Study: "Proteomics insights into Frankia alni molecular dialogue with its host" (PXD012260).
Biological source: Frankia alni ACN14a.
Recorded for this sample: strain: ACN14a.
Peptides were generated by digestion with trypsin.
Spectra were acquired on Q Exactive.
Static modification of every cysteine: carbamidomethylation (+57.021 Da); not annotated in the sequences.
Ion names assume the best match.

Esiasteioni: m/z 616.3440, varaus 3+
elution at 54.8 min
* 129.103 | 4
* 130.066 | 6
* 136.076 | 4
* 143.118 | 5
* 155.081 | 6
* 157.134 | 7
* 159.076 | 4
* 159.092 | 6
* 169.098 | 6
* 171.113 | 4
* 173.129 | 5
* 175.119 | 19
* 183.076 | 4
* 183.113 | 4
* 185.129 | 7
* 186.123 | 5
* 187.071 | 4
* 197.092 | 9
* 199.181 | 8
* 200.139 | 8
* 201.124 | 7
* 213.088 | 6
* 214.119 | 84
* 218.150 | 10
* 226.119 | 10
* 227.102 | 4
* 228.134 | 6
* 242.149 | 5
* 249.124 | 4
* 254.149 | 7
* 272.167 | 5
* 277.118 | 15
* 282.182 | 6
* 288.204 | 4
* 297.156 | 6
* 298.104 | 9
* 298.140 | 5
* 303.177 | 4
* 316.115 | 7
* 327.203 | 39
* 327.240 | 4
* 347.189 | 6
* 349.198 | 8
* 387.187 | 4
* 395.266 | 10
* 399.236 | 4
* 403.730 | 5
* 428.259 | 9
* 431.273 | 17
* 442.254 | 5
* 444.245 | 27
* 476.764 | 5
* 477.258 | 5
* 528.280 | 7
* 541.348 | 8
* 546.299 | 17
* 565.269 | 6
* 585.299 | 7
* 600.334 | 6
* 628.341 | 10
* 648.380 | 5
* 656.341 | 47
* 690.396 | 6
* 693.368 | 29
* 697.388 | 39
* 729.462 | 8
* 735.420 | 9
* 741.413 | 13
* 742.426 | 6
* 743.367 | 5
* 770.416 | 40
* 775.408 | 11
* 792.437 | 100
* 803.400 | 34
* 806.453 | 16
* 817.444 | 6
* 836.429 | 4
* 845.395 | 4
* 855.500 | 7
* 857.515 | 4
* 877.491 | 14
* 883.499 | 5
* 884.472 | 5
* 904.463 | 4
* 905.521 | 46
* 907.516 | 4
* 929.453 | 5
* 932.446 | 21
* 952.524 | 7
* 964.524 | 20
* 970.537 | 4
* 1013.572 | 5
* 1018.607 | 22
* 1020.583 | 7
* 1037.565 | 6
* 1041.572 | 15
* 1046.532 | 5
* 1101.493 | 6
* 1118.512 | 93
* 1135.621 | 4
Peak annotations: 431.273 (y4); 546.299 (y5); 693.368 (y6); 347.189 (y6++); 806.453 (y7); 403.730 (y7++); 877.491 (y8); 964.524 (y9); 428.259 (b4); 541.348 (b5); 770.416 (b7); 883.499 (b8); 442.254 (b8++); 970.537 (b9); 1041.572 (b10); 129.103 (y1-H2O); 952.524 (b9-H2O); 476.764 (b9-H2O++); 477.258 (b9-NH3++); 742.426 (a7); 855.500 (a8); 1013.572 (a10)
Peptide: RTGLLDNLSALFDAGRK
Estimated probability: 99%
Modifications: none
Formula: C80H135N25O25
Theoretical neutral mass: 1846.0061 Da
Intensity explained: 20%
Bonds covered: 9 of 16
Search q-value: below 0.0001
Source protein: Isochorismatase-like domain-containing protein (FRAAL3166, Q0RKZ5)
Residues: 48-64
Probable second peptide in the scan: VNLIGSFNVIR (2+), giving 175.119 (y1); 214.119 (b2); 288.204 (y2); 327.203 (b3); 648.380 (y5); 735.420 (y6); 792.437 (y7); 905.521 (y8); 1018.607 (y9)